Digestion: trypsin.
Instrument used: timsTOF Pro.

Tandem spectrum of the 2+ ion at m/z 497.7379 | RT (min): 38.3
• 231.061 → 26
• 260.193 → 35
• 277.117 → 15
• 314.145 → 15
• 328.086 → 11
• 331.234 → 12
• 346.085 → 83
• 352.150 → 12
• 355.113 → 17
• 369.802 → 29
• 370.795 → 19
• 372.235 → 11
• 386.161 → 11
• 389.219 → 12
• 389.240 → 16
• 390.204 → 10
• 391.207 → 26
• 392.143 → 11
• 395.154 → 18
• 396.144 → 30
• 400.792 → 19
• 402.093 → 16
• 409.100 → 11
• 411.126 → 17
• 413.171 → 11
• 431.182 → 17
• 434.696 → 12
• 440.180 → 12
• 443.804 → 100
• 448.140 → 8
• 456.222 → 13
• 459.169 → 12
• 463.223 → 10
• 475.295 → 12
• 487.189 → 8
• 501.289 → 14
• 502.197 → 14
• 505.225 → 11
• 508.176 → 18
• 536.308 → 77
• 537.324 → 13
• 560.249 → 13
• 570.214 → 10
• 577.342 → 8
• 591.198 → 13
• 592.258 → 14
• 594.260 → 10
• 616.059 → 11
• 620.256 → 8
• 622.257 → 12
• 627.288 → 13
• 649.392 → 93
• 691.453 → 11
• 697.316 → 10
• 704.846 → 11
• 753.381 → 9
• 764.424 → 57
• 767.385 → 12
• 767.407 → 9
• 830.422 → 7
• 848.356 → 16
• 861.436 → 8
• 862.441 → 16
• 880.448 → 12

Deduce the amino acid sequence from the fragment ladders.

Taking the precursor at m/z 497.7379 with its charge of 2+, we get a neutral mass of 993.461 Da.

y ions read from the C-terminal end; the starting point is water plus a proton (19.018):
y2 260.193: +241.175 = tentatively K + L/I, order unknown
y3 389.240: +129.047 = E
y4 536.308: +147.068 = F
y5 649.392: +113.084 = L/I
y6 764.424: +115.032 = D
How far from the last y ion to MH+? 230.04 = tentatively D + D

Here is the b series, read from the N-terminus and starting from a proton (1.007):
b2 231.061: +230.054 = tentatively D + D
b3 346.085: +115.024 = D
b4 459.169: +113.084 = L/I
b? 848.356: +389.187 = an unread stretch
Going from the last b ion to the whole peptide (MH+ minus water): 128.10 = K

Across the two ladders, b 848.356 to the complement of y 260.193: 113.07 = L/I

The steps fix [gap 230.054]DLFELK, where a mass stands for residues that they leave open. L stands for leucine or isoleucine, which have the same mass.

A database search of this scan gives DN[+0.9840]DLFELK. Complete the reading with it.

230.054 = DN[+0.9840] (calculated 230.054)
The whole peptide comes to 993.465 Da, against 993.461 measured.

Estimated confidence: probable, 95%
Annotated peaks: 231.061: b2+, 260.193: y2+, 346.085: b3+, 389.240: y3+, 390.204: internal-LFE, 459.169: b4+, 505.225: internal-DLFE, 536.308: y4+, 649.392: y5+, 764.424: y6+, 848.356: b7+, 861.436: y7-H2O+